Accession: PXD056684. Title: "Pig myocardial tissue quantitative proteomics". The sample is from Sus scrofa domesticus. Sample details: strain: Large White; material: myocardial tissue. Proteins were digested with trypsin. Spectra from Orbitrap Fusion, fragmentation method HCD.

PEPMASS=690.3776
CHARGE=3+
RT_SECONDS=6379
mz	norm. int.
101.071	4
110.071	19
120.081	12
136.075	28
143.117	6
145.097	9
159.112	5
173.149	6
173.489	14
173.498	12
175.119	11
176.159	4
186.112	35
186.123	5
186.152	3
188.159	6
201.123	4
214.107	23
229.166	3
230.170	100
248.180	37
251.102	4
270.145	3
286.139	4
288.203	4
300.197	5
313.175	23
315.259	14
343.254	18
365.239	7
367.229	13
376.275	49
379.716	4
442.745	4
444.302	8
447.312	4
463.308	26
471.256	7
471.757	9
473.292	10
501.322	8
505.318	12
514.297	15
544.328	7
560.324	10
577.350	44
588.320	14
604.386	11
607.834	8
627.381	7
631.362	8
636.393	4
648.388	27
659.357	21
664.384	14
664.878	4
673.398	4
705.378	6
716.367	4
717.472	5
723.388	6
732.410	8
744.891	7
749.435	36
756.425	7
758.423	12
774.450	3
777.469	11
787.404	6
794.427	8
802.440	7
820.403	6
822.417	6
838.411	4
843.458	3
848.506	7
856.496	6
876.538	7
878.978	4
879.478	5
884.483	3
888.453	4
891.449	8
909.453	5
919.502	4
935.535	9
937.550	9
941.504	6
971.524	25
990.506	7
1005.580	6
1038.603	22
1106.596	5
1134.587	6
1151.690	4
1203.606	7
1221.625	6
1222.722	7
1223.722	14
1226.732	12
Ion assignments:
376.275  y1 +K[TMT6plex]
463.308  y2 +S
577.350  y3 +N
648.388  y4 +A
749.435  y5 +T
848.506  y6 +V
935.535  y7 +S
343.254  b1 +[TMT6plex]-I
856.496  b5
971.524  b6 +D
1134.587  b7 +Y
1221.625  b8 +S
560.324  y3-NH3
631.362  y4-NH3
732.410  y5-NH3
1203.606  b8-H2O
315.259  a1
1106.596  a7
286.139  internal-VAD
136.075  Imm-Y
230.170  tag ion
Candidate sequences:
1. [TMT6plex]-IVADK[Succinyl]DYSVTANSK[TMT6plex], probability 0.90
Theoretical neutral mass: 2068.1094 Da
Precursor mass error: +0.8 ppm
Matched intensity: 39%
Bonds covered: 10 of 13
Order not shown by the fragments: V2-K5